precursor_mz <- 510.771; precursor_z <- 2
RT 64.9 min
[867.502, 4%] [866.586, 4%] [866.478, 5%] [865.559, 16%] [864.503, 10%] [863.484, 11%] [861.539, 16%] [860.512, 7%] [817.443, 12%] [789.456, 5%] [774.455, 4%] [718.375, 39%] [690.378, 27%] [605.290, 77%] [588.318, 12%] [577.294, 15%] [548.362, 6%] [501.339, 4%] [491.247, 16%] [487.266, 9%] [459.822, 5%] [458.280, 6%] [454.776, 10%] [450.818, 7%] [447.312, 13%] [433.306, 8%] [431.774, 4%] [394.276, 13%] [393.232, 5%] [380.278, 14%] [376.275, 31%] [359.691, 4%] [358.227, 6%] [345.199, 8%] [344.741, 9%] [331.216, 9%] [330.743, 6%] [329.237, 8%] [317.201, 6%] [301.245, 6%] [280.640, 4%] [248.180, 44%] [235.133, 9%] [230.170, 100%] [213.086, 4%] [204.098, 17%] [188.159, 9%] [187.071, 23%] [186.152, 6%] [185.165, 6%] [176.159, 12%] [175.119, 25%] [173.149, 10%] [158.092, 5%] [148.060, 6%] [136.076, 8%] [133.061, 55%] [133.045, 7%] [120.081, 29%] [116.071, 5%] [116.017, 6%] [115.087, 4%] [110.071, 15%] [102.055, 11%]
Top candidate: [+229.1629]-TC[+57.0215]NLVAN (0.98)
Modified residues: a TMT 6/10/11-plex tag on the N-terminus and carbamidomethylation on C2; Chemical formula: C39[13C]4H74N11[15N]O14S; Calculated mass: 1019.5273 Da; Explained intensity: 43%; Protein match: Polymeric immunoglobulin receptor (PIGR, A0A9L0T780); Location: 379-385; Measured neutral mass: 1019.527 Da; Peptide ends: one end was not made by the enzyme; Residues the ladder does not order: none
Explained peaks: y1 133.06, y2-NH3 187.07, y2 204.10, whole tag 230.17, b1 331.22, b2 491.25, a3 577.29, b3 605.29, a4 690.38, b4 718.38, b5 817.44

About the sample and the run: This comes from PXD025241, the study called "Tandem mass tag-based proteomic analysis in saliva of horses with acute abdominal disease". This sample is of Equus caballus origin. The study asks how the salivary proteome of horses changes with acute abdominal disease, to find possible biomarkers. Saliva from diseased horses and healthy horses was labelled with TMT 6-plex and run in multiplexed sets, each containing a pooled internal standard. Digestion of the proteins employed trypsin. The experiment used Q Exactive Plus as its mass spectrometer.